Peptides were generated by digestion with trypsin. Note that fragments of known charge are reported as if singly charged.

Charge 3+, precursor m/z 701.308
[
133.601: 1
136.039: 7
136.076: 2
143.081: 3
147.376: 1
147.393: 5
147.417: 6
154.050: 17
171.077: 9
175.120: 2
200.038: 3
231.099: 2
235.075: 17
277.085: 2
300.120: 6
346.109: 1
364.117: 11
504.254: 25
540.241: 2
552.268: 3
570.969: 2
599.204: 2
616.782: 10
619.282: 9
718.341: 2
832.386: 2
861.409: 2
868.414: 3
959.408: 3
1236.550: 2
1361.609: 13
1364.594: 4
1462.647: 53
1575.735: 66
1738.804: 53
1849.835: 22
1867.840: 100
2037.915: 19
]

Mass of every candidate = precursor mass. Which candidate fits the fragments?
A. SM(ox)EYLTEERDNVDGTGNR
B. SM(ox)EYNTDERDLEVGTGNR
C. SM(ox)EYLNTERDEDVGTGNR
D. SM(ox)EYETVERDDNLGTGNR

Option A. Totals of matched b and y ions: 14 for A, 7 for B, 9 for C and 7 for D.

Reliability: confident
Peak annotations: {"Imm-Y": 136.076, "b2-CH4SO": 171.077, "y1": 175.120, "int. TE": 231.099, "b2": 235.075, "int. M(ox)E": 277.085, "b3-CH4SO": 300.120, "b3-H2O": 346.109, "b3": 364.117, "y5": 504.254, "y10^2": 552.268, "y11^2": 616.782, "y6": 619.282, "y7": 718.341, "y8": 832.386, "y12": 1361.609, "y13": 1462.647, "y14": 1575.735, "y15": 1738.804, "y16-H2O": 1849.835, "y16": 1867.840}